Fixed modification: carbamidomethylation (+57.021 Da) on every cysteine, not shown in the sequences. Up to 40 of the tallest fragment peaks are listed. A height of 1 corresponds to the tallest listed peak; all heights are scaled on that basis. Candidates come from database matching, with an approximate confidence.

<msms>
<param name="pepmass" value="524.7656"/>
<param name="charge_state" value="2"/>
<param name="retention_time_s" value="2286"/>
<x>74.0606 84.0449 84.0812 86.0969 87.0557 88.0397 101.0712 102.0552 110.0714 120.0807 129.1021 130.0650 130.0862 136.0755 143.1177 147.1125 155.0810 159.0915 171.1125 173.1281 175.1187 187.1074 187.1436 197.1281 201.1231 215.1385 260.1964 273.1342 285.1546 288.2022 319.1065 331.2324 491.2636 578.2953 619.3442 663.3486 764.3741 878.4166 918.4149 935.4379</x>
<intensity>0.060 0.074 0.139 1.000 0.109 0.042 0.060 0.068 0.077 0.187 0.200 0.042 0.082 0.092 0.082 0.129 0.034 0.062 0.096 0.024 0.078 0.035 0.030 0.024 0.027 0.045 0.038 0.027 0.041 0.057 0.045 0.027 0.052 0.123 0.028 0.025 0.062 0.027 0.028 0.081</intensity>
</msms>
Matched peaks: 84.0812 imm. K-NH3, 86.0969 imm. L/I, 87.0557 imm. N, 129.1021 y1-H2O, 130.0862 y1-NH3, 143.1177 a2, 147.1125 y1, 159.0915 imm. W, 171.1125 b2, 260.1964 y2, 285.1546 b3, 319.1065 int SCA, 331.2324 y3, 491.2636 y4, 578.2953 y5, 764.3741 y6, 878.4166 y7, 918.4149 y8-NH3, 935.4379 y8
Call: LGNWSCALK
Posterior probability: 0.99
PTMs: only the fixed ones
Intensity explained: 68%
Cleavages seen: 8 of 8
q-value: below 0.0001
Taxon: Phaeodactylum tricornutum
Stretches of unproven order: none

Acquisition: The sample under study is from Phaeodactylum tricornutum. Experimental condition: material: cells. The protease here was trypsin. The data come from Q Exactive Plus.